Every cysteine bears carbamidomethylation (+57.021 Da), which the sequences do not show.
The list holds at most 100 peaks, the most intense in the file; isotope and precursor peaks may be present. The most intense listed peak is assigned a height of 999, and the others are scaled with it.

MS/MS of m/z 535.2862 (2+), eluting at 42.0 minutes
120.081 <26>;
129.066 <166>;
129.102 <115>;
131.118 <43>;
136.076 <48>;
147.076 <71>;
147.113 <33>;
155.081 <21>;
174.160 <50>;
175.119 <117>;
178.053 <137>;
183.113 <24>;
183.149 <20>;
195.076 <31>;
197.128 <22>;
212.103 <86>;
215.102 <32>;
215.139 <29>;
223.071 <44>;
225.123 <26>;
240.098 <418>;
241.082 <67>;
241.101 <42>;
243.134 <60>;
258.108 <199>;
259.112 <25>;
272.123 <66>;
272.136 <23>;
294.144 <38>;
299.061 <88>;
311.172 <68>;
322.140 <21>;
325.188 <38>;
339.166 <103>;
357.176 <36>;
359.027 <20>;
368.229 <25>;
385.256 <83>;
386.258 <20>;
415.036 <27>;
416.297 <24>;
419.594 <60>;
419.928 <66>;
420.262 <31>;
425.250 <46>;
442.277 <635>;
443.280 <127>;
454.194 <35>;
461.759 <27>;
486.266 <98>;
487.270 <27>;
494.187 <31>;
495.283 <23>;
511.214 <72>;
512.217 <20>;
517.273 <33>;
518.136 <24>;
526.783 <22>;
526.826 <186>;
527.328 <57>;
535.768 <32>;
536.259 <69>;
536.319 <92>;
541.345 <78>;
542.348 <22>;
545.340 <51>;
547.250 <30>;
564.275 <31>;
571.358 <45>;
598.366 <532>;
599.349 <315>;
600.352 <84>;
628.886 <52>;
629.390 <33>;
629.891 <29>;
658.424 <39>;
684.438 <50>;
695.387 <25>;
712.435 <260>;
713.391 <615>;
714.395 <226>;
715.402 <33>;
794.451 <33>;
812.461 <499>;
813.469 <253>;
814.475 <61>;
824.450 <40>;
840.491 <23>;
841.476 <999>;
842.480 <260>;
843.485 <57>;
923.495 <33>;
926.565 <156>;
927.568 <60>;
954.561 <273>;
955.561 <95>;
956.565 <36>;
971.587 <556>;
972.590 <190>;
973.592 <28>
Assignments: [(175.119, "y1"), (385.256, "y3"), (442.277, "y4"), (541.345, "y5"), (598.366, "y6"), (713.391, "y7"), (812.461, "y8"), (258.108, "b2"), (357.176, "b3"), (368.229, "y3-NH3"), (425.250, "y4-NH3"), (695.387, "y7-H2O"), (794.451, "y8-H2O"), (923.495, "y9-NH3"), (461.759, "y9-H2O^2+"), (240.098, "b2-H2O"), (241.082, "b2-NH3"), (339.166, "b3-H2O"), (454.194, "b4-H2O"), (511.214, "b5-H2O"), (155.081, "int GP"), (215.102, "int VD"), (272.123, "int VDG"), (311.172, "int GVGP"), (241.101, "b2-H2O M+1"), (259.112, "b2 M+1"), (386.258, "y3 M+1"), (443.280, "y4 M+1"), (512.217, "b5-H2O M+1"), (542.348, "y5 M+1"), (714.395, "y7 M+1"), (715.402, "y7 M+2"), (813.469, "y8 M+1"), (814.475, "y8 M+2")]
Best match: EQVDGVGPIR
Match confidence: 99%
Elemental formula: C45H76N14O16; Monoisotopic mass: 1068.5564 Da; Precursor mass error: +1.4 ppm; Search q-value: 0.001; Protein: Chorismate synthase (ARO2, A0A1D8PTK1); Protein positions: 217-226; Organism: Candida albicans; Neutral mass: 1068.558 Da

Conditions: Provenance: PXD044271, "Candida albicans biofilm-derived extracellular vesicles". Sample: Candida albicans. Recorded for this sample: strain: SC5314; material: biofilm-derived extracellular vesicles; medium: RPMI 1640 with HEPES; time: 48 h biofilm growth. Protease: trypsin. MS/MS acquired on Q Exactive HF.